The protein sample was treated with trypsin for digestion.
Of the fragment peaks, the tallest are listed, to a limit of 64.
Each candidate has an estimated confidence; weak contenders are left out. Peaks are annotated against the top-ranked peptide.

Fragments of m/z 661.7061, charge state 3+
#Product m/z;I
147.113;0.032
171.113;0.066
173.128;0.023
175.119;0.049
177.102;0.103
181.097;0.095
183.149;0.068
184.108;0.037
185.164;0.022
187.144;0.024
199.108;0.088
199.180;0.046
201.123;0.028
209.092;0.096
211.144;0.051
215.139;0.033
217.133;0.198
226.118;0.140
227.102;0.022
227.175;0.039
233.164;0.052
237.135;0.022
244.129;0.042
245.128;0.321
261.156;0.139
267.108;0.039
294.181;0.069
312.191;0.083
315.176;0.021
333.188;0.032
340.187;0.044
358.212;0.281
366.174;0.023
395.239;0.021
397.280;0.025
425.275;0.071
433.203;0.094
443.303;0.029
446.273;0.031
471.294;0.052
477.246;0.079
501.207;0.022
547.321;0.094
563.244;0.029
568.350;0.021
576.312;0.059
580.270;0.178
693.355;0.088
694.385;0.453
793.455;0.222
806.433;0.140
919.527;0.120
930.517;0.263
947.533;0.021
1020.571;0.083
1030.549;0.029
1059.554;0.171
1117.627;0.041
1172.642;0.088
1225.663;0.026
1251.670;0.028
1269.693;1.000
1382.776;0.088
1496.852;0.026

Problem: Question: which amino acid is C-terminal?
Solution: Arginine [R].

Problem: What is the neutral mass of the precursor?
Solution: It is 1982.096 Da, since (m/z − 1.00728) × 3 gives that value.

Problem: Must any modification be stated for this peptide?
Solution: Modifications to report: none.

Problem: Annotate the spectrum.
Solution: 175.119: y1 +R, 333.188: y3 +TG, 446.273: y4 +I, 547.321: y5 +T, 694.385: y6 +F, 793.455: y7 +V, 930.517: y8 +H, 1059.554: y9 +E, 1172.642: y10 +I, 1269.693: y11 +P, 1382.776: y12 +L, 244.129: b2 +DK, 315.176: y3-H2O, 226.118: b2-H2O, 227.102: b2-NH3, 183.149: LP-CO internal, 187.144: TI-CO internal, 199.180: LL-CO internal, 211.144: LP internal, 215.139: TI internal, 217.133: PF-CO internal, 227.175: LL internal, 237.135: HV internal, 245.128: PF internal, 267.108: EH internal, 340.187: PIE internal, 358.212: PFL internal, 471.294: PFLL internal, 477.246: PIEH internal, 568.350: PFLLP internal, 576.312: PIEHV internal

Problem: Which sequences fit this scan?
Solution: DKPFLLPIEHVFTITGR
Confidence: confident
Further peaks fit a co-eluting peptide: GFPTILIFGDNK [z=2] - 147.113: y1, 261.156: y2, 433.203: y4, 580.270: y5, 693.355: y6, 919.527: y8, 1020.571: y9, 1117.627: y10